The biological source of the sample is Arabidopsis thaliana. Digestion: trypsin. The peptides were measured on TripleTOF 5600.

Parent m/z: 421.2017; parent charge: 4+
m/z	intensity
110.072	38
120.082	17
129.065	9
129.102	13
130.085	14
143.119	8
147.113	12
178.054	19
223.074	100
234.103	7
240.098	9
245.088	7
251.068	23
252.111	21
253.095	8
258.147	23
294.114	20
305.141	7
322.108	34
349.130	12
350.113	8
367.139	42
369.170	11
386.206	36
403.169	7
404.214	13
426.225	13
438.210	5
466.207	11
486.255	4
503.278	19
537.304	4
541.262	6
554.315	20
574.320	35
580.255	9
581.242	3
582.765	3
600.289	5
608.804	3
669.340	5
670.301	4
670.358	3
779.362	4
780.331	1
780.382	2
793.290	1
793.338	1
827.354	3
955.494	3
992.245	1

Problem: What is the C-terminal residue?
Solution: K (lysine).

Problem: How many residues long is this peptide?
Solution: The peptide has 14 residues.

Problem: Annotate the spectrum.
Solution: {"147.11": "y1", "554.32": "y4", "669.34": "y5", "955.49": "y8", "608.80": "y10++", "252.11": "b2", "367.14": "b3", "466.21": "b4", "580.26": "b5", "129.10": "y1-H2O", "130.09": "y1-NH3", "780.38": "y6-NH3", "600.29": "y10-NH3++", "234.10": "b2-H2O", "349.13": "b3-H2O", "350.11": "b3-NH3", "438.21": "a4", "110.07": "immonium H", "120.08": "immonium F"}

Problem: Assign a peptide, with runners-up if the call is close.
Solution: HNDVNFGTQDHNRK
Certainty: very high, 99%
Also possible: none close

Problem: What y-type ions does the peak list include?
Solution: y1, y4, y5, y8 and y10.

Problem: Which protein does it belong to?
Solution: Beta-D-glucopyranosyl abscisate beta-glucosidase (BGLU18, Q9SE50), residues 433 to 446; the same sequence is also encoded elsewhere (other genes: 2).

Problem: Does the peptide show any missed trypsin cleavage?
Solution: 1 missed: after R13.

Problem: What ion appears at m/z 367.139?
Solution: The ion b3 accounts for m/z 367.139: the first 3 residues (HND), charge 1+.